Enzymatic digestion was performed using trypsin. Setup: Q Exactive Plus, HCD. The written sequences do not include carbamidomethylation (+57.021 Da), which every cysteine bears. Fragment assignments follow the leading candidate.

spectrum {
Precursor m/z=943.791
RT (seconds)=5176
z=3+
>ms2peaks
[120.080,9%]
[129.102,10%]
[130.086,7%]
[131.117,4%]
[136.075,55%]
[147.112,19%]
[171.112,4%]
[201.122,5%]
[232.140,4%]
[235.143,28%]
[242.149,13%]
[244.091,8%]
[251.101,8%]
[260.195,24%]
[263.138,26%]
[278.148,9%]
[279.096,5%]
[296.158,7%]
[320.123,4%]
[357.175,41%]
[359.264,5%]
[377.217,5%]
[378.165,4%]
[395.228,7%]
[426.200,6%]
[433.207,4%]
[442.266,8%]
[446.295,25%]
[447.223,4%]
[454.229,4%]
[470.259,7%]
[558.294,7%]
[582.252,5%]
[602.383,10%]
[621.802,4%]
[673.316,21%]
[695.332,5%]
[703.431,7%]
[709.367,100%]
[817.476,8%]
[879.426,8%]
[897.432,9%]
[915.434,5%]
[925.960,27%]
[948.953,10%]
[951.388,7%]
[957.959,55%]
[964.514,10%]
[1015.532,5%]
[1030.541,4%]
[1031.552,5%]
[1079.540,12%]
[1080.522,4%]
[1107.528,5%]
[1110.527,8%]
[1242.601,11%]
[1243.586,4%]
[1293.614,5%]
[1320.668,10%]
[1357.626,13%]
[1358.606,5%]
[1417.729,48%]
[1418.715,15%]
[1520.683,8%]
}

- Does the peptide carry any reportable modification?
  Yes, it has oxidation on M17.

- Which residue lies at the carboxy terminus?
  Lysine, K.

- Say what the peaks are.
  129.102	y1-H2O
130.086	y1-NH3
136.075	imm Y
147.112	y1
201.122	SL internal
235.143	a2
251.101	YS internal
260.195	y2
263.138	b2
278.148	TPP-H2O internal
279.096	YD internal
296.158	TPP internal
359.264	y3
378.165	VYD internal
395.228	PPTV internal
426.200	b3
446.295	y4
582.252	b5-H2O
602.383	y6
621.802	y11(2+)
673.316	PPTVYD internal
695.332	b6-H2O
703.431	y7
817.476	y8
897.432	b8-H2O
915.434	b8
925.960	y17-CH4SO(2+)
948.953	y17-H2O(2+)
957.959	y17(2+)
964.514	y9
1015.532	y10-CH4SO
1079.540	y10
1242.601	y11
1357.626	y12
1520.683	y13

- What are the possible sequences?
  YVYSSLTTPPTVYDYDM(ox)NTGVSVLK (high)

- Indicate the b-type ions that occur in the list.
  b2, b3 and b8.

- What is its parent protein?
  Prolyl endopeptidase (AXG93_1175s1110, A0A176VP96), residues 567 to 591; the same sequence is also encoded elsewhere (other genes: 1).

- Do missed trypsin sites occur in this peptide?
  None.